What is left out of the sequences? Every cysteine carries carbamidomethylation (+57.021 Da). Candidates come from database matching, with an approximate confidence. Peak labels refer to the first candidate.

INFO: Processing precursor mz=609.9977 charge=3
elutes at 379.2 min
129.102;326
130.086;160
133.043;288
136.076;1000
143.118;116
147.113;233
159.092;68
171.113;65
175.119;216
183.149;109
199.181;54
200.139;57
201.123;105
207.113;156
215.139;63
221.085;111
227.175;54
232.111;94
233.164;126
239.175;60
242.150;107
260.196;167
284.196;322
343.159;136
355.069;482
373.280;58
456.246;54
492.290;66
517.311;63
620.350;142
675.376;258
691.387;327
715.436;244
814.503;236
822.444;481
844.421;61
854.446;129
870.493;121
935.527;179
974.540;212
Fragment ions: y_1 at 147.113, y_2 at 260.196, y_3 at 373.280, y_6 at 715.436, y_7 at 814.503, y_8 at 974.540, b_2 at 171.113, b_3 at 242.150, b_5 at 492.290, b_6 at 620.350, b_7 at 691.387, b_8 at 854.446, y_1-H2O at 129.102, y_1-NH3 at 130.086, a_2 at 143.118, int. IL-CO at 199.181, int. IL at 227.175, int. DNI at 343.159, int. DNIL at 456.246, imm C(cam) at 133.043, imm Y at 136.076
Best match: GIAHIQAYCVDNILIK
Chance of being right: 0.99
Chemical formula: C82H134N22O23S
Calculated monoisotopic mass: 1826.9713 Da
Bonds covered: 11 of 15
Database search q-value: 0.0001
From protein: UDP-N-acetylglucosamine diphosphorylase (TRIADDRAFT_20208, B3RKP9)
Order not fixed by the main ion series: G1-I2, H4-I5, D11-I13

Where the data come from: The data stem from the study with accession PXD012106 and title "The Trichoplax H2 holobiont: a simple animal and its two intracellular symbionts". The sample was obtained from Trichoplax sp. H2. Sample details: material: whole animals. Proteins were subjected to digestion with trypsin. Acquired on Q Exactive with HCD.